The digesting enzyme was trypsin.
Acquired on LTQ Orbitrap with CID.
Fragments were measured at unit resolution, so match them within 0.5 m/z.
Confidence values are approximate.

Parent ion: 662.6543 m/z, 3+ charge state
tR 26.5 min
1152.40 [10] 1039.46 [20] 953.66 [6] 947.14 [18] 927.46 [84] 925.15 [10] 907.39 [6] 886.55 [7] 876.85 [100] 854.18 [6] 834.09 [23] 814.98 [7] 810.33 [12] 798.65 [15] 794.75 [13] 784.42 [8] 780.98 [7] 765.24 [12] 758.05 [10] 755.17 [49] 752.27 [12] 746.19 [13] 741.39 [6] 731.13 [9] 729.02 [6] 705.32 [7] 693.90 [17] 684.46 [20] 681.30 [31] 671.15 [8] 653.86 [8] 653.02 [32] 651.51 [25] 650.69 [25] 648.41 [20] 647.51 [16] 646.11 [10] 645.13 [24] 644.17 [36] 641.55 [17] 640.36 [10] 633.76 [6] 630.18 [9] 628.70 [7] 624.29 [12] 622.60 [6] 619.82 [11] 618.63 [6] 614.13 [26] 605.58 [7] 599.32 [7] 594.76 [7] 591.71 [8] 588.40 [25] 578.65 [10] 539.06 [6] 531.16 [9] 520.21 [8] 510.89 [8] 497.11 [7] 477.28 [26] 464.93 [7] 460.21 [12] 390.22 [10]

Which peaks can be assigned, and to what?
390.22	y3+
477.28	y4+
624.29	y5+
681.30	y6+
810.33	y7+
1039.46	y9+
520.21	y9++
1152.40	y10+
614.13	b6+
671.15	b7+
531.16	b10++
653.02	b12++
755.17	b14++
876.85	b16++
927.46	b17++
460.21	y4-NH3+
907.39	y8-H2O+
644.17	b12-H2O++

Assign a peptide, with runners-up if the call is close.
TRDAAVGYLNDEGFSRTN
Reliability: very strong, 99%
Next best: n/a

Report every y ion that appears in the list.
y3, y4, y5, y6, y7, y9 and y10.

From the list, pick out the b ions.
b6, b7, b10, b12, b14, b16 and b17.

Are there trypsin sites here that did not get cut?
The count is 2, after R2 and R16.